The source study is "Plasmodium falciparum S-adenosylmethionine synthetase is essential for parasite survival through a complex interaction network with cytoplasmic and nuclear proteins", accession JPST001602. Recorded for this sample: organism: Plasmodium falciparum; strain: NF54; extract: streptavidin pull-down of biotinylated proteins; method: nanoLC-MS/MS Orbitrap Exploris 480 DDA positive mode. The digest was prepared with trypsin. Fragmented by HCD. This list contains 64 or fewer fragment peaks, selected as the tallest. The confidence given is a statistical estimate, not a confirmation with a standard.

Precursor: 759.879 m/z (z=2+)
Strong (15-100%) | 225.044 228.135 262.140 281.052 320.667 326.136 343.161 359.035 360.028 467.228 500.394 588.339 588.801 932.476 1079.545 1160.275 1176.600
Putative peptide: INDPFTNENIVDK
ID confidence: 0.99
PTMs: none
Chemical formula: C66H103N17O24
Monoisotopic mass: 1517.7362 Da
Explained intensity: 66%
Peptide ends: one end was not made by the enzyme
Order not shown by the fragments: I1-N2, T6-E8, N9-V11, D12-K13
Fragment assignments: y10 (1176.600), y10++ (588.801), b2 (228.135), y8 (932.476), y5 (588.339), y2 (262.140), b3 (343.161), y9 (1079.545), b3-NH3 (326.136)